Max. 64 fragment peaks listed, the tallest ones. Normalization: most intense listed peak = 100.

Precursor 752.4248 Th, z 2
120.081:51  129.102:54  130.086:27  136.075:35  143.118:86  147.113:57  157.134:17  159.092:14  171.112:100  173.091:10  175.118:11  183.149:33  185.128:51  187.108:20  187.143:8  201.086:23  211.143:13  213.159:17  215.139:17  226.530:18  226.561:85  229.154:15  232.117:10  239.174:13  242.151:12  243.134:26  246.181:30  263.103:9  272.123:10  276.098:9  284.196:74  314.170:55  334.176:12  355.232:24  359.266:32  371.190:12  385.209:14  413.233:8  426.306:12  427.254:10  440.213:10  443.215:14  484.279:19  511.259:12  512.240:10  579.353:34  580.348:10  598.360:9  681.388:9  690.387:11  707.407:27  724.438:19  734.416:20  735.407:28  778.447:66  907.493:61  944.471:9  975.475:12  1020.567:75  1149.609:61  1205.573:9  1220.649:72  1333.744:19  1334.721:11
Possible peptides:
#1 AVIAELEAQGYLVK | 99%
Chemical formula: C69H114N16O21
Precursor error: +0.4 ppm
Bonds covered: 11 of 13
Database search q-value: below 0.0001
Protein match: Valine--tRNA ligase (valS, H9UBI1)
Taxon: Fervidobacterium pennivorans
Neutral mass: 1502.835 Da
Order not fixed by the main ion series: A1-V2, G10-Y11
Fragment annotation:
120.081:51(n/a)  129.102:54(y1-H2O)  130.086:27(y1-NH3)  136.075:35(immonium Y)  143.118:86(a2)  147.113:57(y1)  157.134:17(IA-CO internal)  159.092:14(n/a)  171.112:100(b2)  173.091:10(AE-CO internal)  175.118:11(n/a)  183.149:33(n/a)  185.128:51(IA internal)  187.108:20(n/a)  187.143:8(n/a)  201.086:23(AE internal)  211.143:13(n/a)  213.159:17(VI internal)  215.139:17(EL-CO internal)  226.530:18(n/a)  226.561:85(n/a)  229.154:15(y2-NH3)  232.117:10(n/a)  239.174:13(n/a)  242.151:12(n/a)  243.134:26(EL internal)  246.181:30(y2)  263.103:9(n/a)  272.123:10(n/a)  276.098:9(n/a)  284.196:74(b3)  314.170:55(IAE internal)  334.176:12(GYL internal)  355.232:24(b4)  359.266:32(y3)  371.190:12(n/a)  385.209:14(n/a)  413.233:8(n/a)  426.306:12(n/a)  427.254:10(IAEL internal)  440.213:10(n/a)  443.215:14(AELE internal)  484.279:19(b5)  511.259:12(n/a)  512.240:10(n/a)  579.353:34(y5)  580.348:10(n/a)  598.360:9(n/a)  681.388:9(n/a)  690.387:11(y6-NH3)  707.407:27(y6)  724.438:19(n/a)  734.416:20(n/a)  735.407:28(n/a)  778.447:66(y7)  907.493:61(y8)  944.471:9(n/a)  975.475:12(n/a)  1020.567:75(y9)  1149.609:61(y10)  1205.573:9(n/a)  1220.649:72(y11)  1333.744:19(y12)  1334.721:11(n/a)

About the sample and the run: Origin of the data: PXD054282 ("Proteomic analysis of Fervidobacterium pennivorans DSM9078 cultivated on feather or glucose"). Species: Fervidobacterium pennivorans DSM 9078. The sample: strain: DSM 9078; genome: CP003260. The protease used was trypsin. MS instrument: Orbitrap Exploris 480.